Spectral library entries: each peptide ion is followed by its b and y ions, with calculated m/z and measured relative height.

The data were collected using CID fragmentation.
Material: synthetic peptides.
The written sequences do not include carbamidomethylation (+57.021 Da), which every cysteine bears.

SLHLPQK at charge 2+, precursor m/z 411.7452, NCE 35
147.113, int 34 "y1"
201.123, int 37 "b2"
226.137, int 16 "b4++"
243.158, int 1 "y4++"
274.663, int 2 "b5++"
275.171, int 13 "y2"
311.687, int 999 "y5++"
338.182, int 167 "b3"
368.229, int 43 "y6++"
372.224, int 207 "y3"
451.266, int 134 "b4"
485.308, int 230 "y4"
548.319, int 9 "b5"
622.367, int 235 "y5"
676.378, int 85 "b6"
735.451, int 1 "y6"

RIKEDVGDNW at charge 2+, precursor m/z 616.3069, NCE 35
205.097, int 120 "y1"
270.192, int 91 "b2"
319.140, int 317 "y2"
321.682, int 16 "b5++"
371.216, int 40 "b6++"
398.287, int 187 "b3"
434.167, int 97 "y3"
457.241, int 416 "b8++"
514.262, int 907 "b9++"
527.330, int 221 "b4"
538.256, int 22 "y9++"
590.257, int 353 "y5"
642.357, int 619 "b5"
705.284, int 52 "y6"
741.425, int 459 "b6"
798.447, int 127 "b7"
834.326, int 45 "y7"
913.474, int 999 "b8"
962.421, int 27 "y8"
1027.517, int 125 "b9"
1075.505, int 17 "y9"

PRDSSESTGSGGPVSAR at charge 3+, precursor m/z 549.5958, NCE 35
175.119, int 26 "y1"
185.098, int 2 "b3++"
246.156, int 96 "y2"
254.161, int 27 "b2"
265.158, int 396 "y5++"
272.130, int 15 "b5++"
293.669, int 138 "y6++"
322.180, int 68 "y7++"
333.188, int 395 "y3"
336.651, int 70 "b6++"
365.696, int 162 "y8++"
369.188, int 12 "b3"
380.167, int 93 "b7++"
394.206, int 117 "y9++"
430.691, int 220 "b8++"
432.257, int 164 "y4"
444.730, int 184 "y10++"
456.220, int 41 "b4"
459.202, int 285 "b9++"
488.246, int 149 "y11++"
502.718, int 476 "b10++"
529.309, int 856 "y5"
559.739, int 127 "b12++"
586.331, int 719 "y6"
596.284, int 3 "y13++"
608.265, int 24 "b13++"
639.800, int 68 "y14++"
643.352, int 999 "y7"
657.800, int 257 "b14++"
672.295, int 240 "b6"
697.313, int 8 "y15++"
701.316, int 106 "b15++"
730.384, int 420 "y8"
736.834, int 43 "b16++"
759.327, int 179 "b7"
787.406, int 443 "y9"
860.374, int 189 "b8"
888.453, int 35 "y10"
917.396, int 116 "b9"
975.485, int 18 "y11"
1004.428, int 28 "b10"
1061.449, int 60 "b11"
1118.471, int 86 "b12"

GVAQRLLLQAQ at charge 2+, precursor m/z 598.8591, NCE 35
218.114, int 290 "y2"
228.134, int 7 "b3"
313.193, int 43 "b6++"
346.172, int 317 "y3"
356.193, int 11 "b4"
369.735, int 1 "b7++"
426.277, int 21 "b8++"
459.256, int 685 "y4"
485.296, int 28 "y8++"
490.306, int 120 "b9++"
512.294, int 167 "b5"
520.814, int 79 "y9++"
525.825, int 506 "b10++"
570.348, int 2 "y10++"
572.340, int 111 "y5"
625.378, int 148 "b6"
685.424, int 63 "y6"
738.462, int 951 "b7"
841.525, int 38 "y7"
851.546, int 999 "b8"
969.584, int 14 "y8"
979.605, int 862 "b9"
1040.621, int 12 "y9"
1050.642, int 480 "b10"

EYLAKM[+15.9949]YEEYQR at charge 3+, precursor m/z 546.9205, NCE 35
175.119, int 64 "y1"
233.624, int 28 "y3++"
293.113, int 52 "b2"
298.145, int 60 "y4++"
303.168, int 122 "b5++"
303.178, int 122 "y2"
362.667, int 33 "y5++"
376.686, int 29 "b6++"
406.197, int 18 "b3"
444.198, int 85 "y6++"
458.218, int 29 "b7++"
466.241, int 368 "y3"
477.234, int 12 "b4"
517.716, int 66 "y7++"
522.739, int 40 "b8++"
581.763, int 999 "y8++"
587.260, int 51 "b9++"
595.283, int 700 "y4"
605.329, int 3 "b5"
617.282, int 831 "y9++"
668.792, int 25 "b10++"
673.824, int 320 "y10++"
724.326, int 183 "y5"
732.821, int 12 "b11++"
752.365, int 9 "b6"
755.356, int 24 "y11++"
887.389, int 28 "y6"
915.428, int 2 "b7"
1034.425, int 3 "y7"
1044.471, int 1 "b8"
1173.513, int 1 "b9"
1346.641, int 1 "y10"

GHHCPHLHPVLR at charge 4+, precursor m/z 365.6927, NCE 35
111.387, int 2 "b3+++"
166.577, int 7 "b3++"
175.119, int 17 "y1"
195.088, int 150 "b2"
197.082, int 31 "b5+++"
242.666, int 999 "y4++"
242.768, int 999 "b6+++"
246.592, int 6 "b4++"
280.462, int 1 "b7+++"
288.203, int 196 "y2"
291.180, int 10 "y7+++"
295.119, int 3 "b5++"
311.195, int 11 "y5++"
323.531, int 40 "y8+++"
326.149, int 102 "b8+++"
332.147, int 11 "b3"
358.500, int 5 "b9+++"
376.875, int 28 "y9+++"
387.271, int 127 "y3"
420.190, int 28 "b7++"
422.561, int 833 "y10+++"
429.217, int 4 "b11+++"
436.267, int 28 "y7++"
468.247, int 4 "y11+++"
484.324, int 145 "y4"
484.793, int 145 "y8++"
488.720, int 601 "b8++"
492.177, int 12 "b4"
537.246, int 7 "b9++"
564.808, int 21 "y9++"
586.780, int 1 "b10++"
589.230, int 1 "b5"
621.383, int 6 "y5"
633.338, int 1 "y10++"
643.322, int 1 "b11++"
726.289, int 5 "b6"
839.373, int 14 "b7"
871.526, int 1 "y7"

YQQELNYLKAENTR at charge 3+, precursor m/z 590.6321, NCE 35
175.119, int 2 "y1"
195.608, int 1 "y3++"
260.130, int 2 "y4++"
276.167, int 23 "y2"
292.129, int 269 "b2"
295.648, int 2 "y5++"
390.210, int 32 "y3"
420.188, int 36 "b3"
519.252, int 35 "y4"
549.230, int 24 "b4"
554.791, int 44 "y9++"
590.289, int 1 "y5"
626.322, int 6 "b10++"
662.314, int 13 "b5"
675.854, int 170 "y11++"
690.843, int 3 "b11++"
718.384, int 39 "y6"
739.884, int 999 "y12++"
776.357, int 10 "b6"
798.389, int 5 "b13++"
803.913, int 73 "y13++"
831.468, int 10 "y7"
939.421, int 10 "b7"
994.532, int 4 "y8"
1052.505, int 9 "b8"
1108.575, int 3 "y9"
1180.600, int 1 "b9"
1221.659, int 2 "y10"
1350.701, int 1 "y11"

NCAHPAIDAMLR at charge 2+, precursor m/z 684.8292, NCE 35
275.081, int 66 "b2"
288.203, int 9 "y2"
326.137, int 7 "b6++"
346.118, int 96 "b3"
395.218, int 9 "y7++"
419.243, int 14 "y3"
440.193, int 10 "b8++"
443.744, int 12 "y8++"
483.177, int 279 "b4"
490.281, int 186 "y4"
512.274, int 100 "y9++"
541.231, int 4 "b10++"
547.792, int 43 "y10++"
580.230, int 31 "b5"
605.308, int 70 "y5"
627.808, int 56 "y11++"
651.267, int 81 "b6"
718.392, int 38 "y6"
764.351, int 35 "b7"
789.429, int 46 "y7"
879.378, int 153 "b8"
886.482, int 999 "y8"
950.415, int 8 "b9"
1023.540, int 163 "y9"
1081.455, int 15 "b10"
1094.578, int 76 "y10"
1194.539, int 34 "b11"
1254.608, int 2 "y11"

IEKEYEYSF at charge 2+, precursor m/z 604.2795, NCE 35
243.134, int 279 "b2"
253.118, int 551 "y2"
332.171, int 3 "b5++"
371.229, int 66 "b3"
396.692, int 10 "b6++"
416.182, int 367 "y3"
478.224, int 74 "b7++"
483.216, int 7 "y7++"
500.271, int 192 "b4"
521.740, int 477 "b8++"
545.224, int 201 "y4"
547.737, int 8 "y8++"
663.335, int 396 "b5"
708.288, int 119 "y5"
792.377, int 748 "b6"
837.330, int 93 "y6"
955.441, int 999 "b7"
965.425, int 850 "y7"
1042.473, int 679 "b8"
1094.468, int 140 "y8"

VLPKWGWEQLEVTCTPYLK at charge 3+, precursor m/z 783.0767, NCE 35
213.160, int 2 "b2"
260.197, int 37 "y2"
310.213, int 1 "b3"
311.184, int 4 "y5++"
312.697, int 11 "b5++"
341.208, int 7 "b6++"
391.199, int 27 "y6++"
423.260, int 34 "y3"
434.247, int 9 "b7++"
438.307, int 37 "b4"
441.723, int 53 "y7++"
491.257, int 101 "y8++"
498.769, int 19 "b8++"
520.313, int 592 "y4"
555.779, int 39 "y9++"
562.798, int 152 "b9++"
612.321, int 67 "y10++"
619.340, int 342 "b10++"
621.361, int 366 "y5"
624.387, int 57 "b5"
676.350, int 141 "y11++"
681.408, int 57 "b6"
683.861, int 788 "b11++"
733.396, int 999 "b12++"
862.422, int 50 "y14++"
863.935, int 314 "b14++"
867.488, int 58 "b7"
882.439, int 748 "y7"
914.459, int 584 "b15++"
955.461, int 62 "y15++"
962.985, int 37 "b16++"
981.507, int 465 "y8"
996.530, int 96 "b8"
1019.509, int 43 "y16++"
1068.035, int 901 "y17++"
1101.059, int 710 "b18++"
1110.550, int 324 "y9"
1124.577, int 90 "y18++"
1124.589, int 90 "b9"
1223.634, int 55 "y10"
1237.673, int 40 "b10"
1351.693, int 4 "y11"
1366.715, int 22 "b11"
1465.784, int 32 "b12"
1480.735, int 2 "y12"
1566.832, int 2 "b13"